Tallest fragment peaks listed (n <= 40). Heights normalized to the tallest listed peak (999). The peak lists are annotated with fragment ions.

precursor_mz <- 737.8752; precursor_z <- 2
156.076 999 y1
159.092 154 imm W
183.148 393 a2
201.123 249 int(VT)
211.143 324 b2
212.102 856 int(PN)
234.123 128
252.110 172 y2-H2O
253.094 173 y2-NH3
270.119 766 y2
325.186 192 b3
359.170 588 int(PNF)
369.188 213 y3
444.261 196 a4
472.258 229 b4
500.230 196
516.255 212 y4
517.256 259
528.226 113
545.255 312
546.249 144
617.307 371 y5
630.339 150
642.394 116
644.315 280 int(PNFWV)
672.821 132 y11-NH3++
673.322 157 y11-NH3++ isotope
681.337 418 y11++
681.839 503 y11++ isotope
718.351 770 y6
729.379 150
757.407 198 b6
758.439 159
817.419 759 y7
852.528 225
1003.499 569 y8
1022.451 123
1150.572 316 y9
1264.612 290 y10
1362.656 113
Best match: IPNFWVTTFVNH
P(correct): 99%
Mods: none | Monoisotopic mass: 1473.7405 Da | Matched intensity: 83% | Bond coverage: 11 of 11 | Specificity: one end was not made by the enzyme | Residues the ladder does not order: none

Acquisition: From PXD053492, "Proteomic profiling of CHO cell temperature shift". The biological material was derived from Cricetulus griseus. The sample: strain: CHO-K1 (monoclonal antibody producing); material: cells; medium: SFM-II; treatment: temperature shift to 31 °C. The enzyme used for digestion was trypsin. How were the spectra acquired? On Orbitrap Eclipse, using HCD.